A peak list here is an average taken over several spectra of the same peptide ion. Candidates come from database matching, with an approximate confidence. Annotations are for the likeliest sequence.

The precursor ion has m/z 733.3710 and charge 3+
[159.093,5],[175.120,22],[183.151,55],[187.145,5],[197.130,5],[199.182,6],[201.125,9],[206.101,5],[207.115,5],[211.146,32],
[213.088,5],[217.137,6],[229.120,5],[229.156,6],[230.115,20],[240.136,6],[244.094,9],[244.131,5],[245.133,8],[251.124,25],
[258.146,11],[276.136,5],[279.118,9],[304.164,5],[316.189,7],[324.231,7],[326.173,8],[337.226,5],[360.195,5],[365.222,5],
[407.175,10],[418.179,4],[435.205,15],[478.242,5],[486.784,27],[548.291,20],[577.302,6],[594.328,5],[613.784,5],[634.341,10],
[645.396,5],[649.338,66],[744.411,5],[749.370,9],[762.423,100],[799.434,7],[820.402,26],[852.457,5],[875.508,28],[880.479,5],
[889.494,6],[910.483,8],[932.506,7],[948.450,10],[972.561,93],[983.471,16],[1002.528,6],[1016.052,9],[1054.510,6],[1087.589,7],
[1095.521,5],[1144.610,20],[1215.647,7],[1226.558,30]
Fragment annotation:
- y1, 175.120
- y2, 304.164
- y3, 435.205
- y4, 548.291
- y5, 649.338
- y6, 762.423
- y7, 875.508
- y8, 972.561
- y8^2, 486.784
- y9, 1087.589
- y10, 1144.610
- y11, 1215.647
- b2, 279.118
- b3, 407.175
- b5, 634.341
- b6, 749.370
- b7, 820.402
- b8, 983.471
- b9, 1054.510
- b11, 1226.558
- b11^2, 613.784
- y3-NH3, 418.179
- y6-H2O, 744.411
- a2, 251.124
- internal PI-CO, 183.151
- internal PI, 211.146
- internal DP, 213.088
- internal LM-CO, 217.137
- internal AGD, 244.094
- internal LM, 245.133
- internal FQ, 276.136
- internal PIL, 324.231
- internal DPI, 326.173
Top hit: MFQKVDAYAGDPILTLMER
Conf.: 99%
Mods: none
Elemental formula: C98H156N24O29S2
Monoisotopic mass: 2197.0911 Da
Protein match: Aromatic-amino-acid aminotransferase (tyrB, P04693)
Organism: Escherichia coli

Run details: Organism(s): Escherichia coli. Method used for fragmentation: HCD.